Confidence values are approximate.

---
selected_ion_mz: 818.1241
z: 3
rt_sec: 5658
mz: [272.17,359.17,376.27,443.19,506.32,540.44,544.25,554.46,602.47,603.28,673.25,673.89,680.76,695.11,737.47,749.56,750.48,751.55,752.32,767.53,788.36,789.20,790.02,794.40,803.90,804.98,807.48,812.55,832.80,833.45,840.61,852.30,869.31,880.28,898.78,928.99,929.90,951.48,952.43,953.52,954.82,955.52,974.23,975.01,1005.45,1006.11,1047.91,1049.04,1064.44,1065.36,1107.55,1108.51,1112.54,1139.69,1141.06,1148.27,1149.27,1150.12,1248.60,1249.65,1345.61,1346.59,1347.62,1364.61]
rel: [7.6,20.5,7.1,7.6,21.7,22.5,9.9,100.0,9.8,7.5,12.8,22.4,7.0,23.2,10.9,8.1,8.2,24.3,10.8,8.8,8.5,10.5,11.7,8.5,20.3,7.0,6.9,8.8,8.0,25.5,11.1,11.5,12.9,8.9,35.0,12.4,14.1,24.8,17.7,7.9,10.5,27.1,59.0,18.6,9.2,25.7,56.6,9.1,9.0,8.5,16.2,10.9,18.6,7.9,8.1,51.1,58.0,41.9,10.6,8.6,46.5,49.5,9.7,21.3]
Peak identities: 554.46: b5²⁺ | 974.23: y15²⁺ | 1047.91: y16²⁺ | 1345.61: y12 | 898.78: b11²⁺ | 955.52: b12²⁺ | 833.45: b10²⁺ | 951.48: y8 | 751.55: b9²⁺ | 695.11: b8²⁺ | 506.32: b2 | 359.17: b1 | 952.43: y8 iso1 | 1107.55: b5 | 673.25: y12²⁺ | 852.30: y13²⁺ | 1108.51: b5 iso1 | 1248.60: y11 | 544.25: y5 | 1005.45: b13²⁺ | 1064.44: y9 | 1249.65: y11 iso1 | 788.36: y7 | 750.48: b4 | 1139.69: b16²⁺ | 443.19: y4
Sequences that fit: {"[+229.1629]-EFPFK[+229.1629]PPSIYMITPNGR": "high, 99%"}
Modifications: a TMT 6/10/11-plex tag on the N-terminus and a TMT 6/10/11-plex tag on K5
Chemical formula: C110[13C]8H180N24[15N]2O28S
Intensity explained: 50%
Cleavages seen: 12 of 16
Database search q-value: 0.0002
Source protein: Ubiquitin-conjugating enzyme E2 J2 (Ube2j2, Q6P073)
Stretches of unproven order: P3-F4, P7-S8, P14-G16

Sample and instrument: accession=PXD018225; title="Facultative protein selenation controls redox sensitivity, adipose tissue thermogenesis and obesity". Sample species: Mus musculus. The digesting enzyme was trypsin. Recorded with CID fragmentation (instrument: LTQ Orbitrap Velos). MS2 resolution: low (0.5 m/z tolerance).